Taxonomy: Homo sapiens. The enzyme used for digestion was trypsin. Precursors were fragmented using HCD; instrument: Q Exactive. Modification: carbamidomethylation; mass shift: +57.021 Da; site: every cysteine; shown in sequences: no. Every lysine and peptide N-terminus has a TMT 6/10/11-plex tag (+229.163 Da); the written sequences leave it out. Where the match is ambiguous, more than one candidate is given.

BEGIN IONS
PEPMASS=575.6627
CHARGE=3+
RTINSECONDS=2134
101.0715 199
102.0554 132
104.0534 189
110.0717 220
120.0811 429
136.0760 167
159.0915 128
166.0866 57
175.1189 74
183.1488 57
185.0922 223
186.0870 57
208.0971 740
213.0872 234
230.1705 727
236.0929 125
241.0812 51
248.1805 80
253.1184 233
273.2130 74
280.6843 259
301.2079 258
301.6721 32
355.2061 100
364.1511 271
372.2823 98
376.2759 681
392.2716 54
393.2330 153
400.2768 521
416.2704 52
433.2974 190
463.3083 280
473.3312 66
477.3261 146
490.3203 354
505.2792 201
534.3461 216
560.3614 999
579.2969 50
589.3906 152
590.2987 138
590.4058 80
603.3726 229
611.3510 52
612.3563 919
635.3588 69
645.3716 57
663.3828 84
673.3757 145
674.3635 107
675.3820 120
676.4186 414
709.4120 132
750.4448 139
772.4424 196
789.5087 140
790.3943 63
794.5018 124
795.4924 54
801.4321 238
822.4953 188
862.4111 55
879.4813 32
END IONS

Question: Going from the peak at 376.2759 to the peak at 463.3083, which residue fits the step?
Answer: Peak-to-peak difference 87.0324; matches serine (S), residue mass 87.0320.

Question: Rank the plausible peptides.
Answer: AVPDPLMPDPSK - 0.99

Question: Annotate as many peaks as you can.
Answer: 104.05 imm. M, 230.17 cleaved tag, 273.21 a(1)+, 280.68 y(3)++, 301.21 b(1)+, 372.28 a(2)+, 376.28 y(1)+, 400.28 b(2)+, 463.31 y(2)+, 560.36 y(3)+, 612.36 b(4)+, 675.38 y(4)+, 709.41 b(5)+, 772.44 y(5)+, 794.50 a(6)+, 822.50 b(6)+

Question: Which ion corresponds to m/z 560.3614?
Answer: The identity of the m/z 560.3614 peak is y(3)+: the last 3 residues (PSK), charge 1+.